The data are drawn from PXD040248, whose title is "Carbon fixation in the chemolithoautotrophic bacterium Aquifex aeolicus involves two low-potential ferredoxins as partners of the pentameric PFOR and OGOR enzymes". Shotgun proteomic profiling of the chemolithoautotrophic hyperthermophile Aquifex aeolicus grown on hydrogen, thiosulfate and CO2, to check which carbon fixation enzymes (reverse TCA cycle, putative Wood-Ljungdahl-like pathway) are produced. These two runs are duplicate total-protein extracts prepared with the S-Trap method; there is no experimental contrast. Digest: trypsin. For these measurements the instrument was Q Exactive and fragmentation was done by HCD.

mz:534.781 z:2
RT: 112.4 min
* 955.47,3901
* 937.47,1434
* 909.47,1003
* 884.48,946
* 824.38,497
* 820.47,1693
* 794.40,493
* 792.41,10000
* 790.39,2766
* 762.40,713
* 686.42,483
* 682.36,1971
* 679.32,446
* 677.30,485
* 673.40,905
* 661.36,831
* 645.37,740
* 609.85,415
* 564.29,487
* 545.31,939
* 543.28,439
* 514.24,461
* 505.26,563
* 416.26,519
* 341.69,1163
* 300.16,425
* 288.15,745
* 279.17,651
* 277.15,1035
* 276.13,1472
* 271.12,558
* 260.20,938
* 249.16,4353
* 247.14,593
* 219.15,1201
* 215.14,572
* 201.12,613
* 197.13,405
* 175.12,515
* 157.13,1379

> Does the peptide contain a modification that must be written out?
Modifications to report: none.

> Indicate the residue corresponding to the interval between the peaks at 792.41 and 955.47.
The difference is 163.06, which corresponds to tyrosine (Y), residue mass 163.06.

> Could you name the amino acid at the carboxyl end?
Leucine or isoleucine [L/I].

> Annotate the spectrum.
279.17 → y2
505.26 → y4
661.36 → y5
792.41 → y6
955.47 → y7
277.15 → b2
564.29 → b4
790.39 → b6
937.47 → b7
249.16 → a2
762.40 → a6
909.47 → a7
288.15 → int(MR)
514.24 → int(MRPE)

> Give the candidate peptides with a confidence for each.
- LYMRPEFI, 0.99

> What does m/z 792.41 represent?
m/z 792.41 is labelled y6, which refers to the last 6 residues (MRPEFI), charge 1+.

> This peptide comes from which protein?
Chaperone protein ClpB (clpB, O67588), residues 875 to 882.